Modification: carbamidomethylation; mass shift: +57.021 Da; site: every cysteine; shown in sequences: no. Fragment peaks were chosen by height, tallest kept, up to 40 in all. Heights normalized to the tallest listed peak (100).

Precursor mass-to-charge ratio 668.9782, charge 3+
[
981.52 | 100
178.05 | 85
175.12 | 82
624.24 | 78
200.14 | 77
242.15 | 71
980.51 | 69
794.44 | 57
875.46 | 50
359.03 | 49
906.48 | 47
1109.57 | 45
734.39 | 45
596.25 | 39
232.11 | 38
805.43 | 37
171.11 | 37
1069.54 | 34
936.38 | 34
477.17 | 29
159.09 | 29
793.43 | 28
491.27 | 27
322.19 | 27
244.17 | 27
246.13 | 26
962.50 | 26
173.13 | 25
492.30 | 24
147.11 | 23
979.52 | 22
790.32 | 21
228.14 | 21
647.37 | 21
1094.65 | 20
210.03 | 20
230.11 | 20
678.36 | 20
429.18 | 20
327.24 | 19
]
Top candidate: RCCFPSQYTANQGIFR
Probability correct: 99%
Other candidates: none found
Modified residues: only the fixed ones; Calculated mass: 2003.9094 Da; Error: +1.7 ppm; Intensity explained: 32%; Bond coverage: 9 of 15; Protein match: Uncharacterized protein (DPMN_110950, A0A9D4QPB3); Location: 25-40; Specificity: one end was not made by the enzyme
Annotated peaks:
175.12 y1
322.19 y2
492.30 y4
734.39 y6
805.43 y7
906.48 y8
1069.54 y9
477.17 b3
624.24 b4
936.38 b7
790.32 b6-H2O
596.25 a4

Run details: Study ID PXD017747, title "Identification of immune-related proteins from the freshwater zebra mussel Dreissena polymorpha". Species sampled: Dreissena polymorpha. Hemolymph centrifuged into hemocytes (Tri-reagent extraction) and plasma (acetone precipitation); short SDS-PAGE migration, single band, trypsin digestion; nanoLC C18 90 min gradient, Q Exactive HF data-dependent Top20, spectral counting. Proteolysis was carried out with trypsin. The peptides were measured on Q Exactive HF.